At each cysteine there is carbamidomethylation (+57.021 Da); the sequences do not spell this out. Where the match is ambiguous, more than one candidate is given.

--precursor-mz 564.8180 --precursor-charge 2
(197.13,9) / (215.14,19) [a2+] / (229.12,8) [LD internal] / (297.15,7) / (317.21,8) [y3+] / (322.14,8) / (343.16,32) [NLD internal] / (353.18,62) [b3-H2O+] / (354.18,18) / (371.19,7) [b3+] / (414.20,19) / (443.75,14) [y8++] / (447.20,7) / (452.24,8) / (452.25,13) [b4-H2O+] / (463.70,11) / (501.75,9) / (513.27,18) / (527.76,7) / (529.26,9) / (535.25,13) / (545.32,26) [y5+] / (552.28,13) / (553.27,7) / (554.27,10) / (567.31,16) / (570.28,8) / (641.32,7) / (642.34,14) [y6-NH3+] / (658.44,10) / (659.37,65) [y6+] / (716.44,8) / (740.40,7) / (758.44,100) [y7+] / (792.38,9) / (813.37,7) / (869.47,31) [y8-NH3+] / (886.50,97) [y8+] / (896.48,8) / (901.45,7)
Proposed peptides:
1. EIQVNLDAVK | 99%
PTMs: none | Formula: C49H85N13O17 | Theoretical neutral mass: 1127.6186 Da | Backbone bonds with an ion: 5 of 9 | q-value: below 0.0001 | Measured neutral mass: 1127.621 Da | Order taken from the database: E1-I2, L6-D7, A8-K10

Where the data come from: The specimen is from Flavobacterium johnsoniae. Sample details: medium: CYE medium. The enzyme used for digestion was trypsin. Recorded on timsTOF Pro.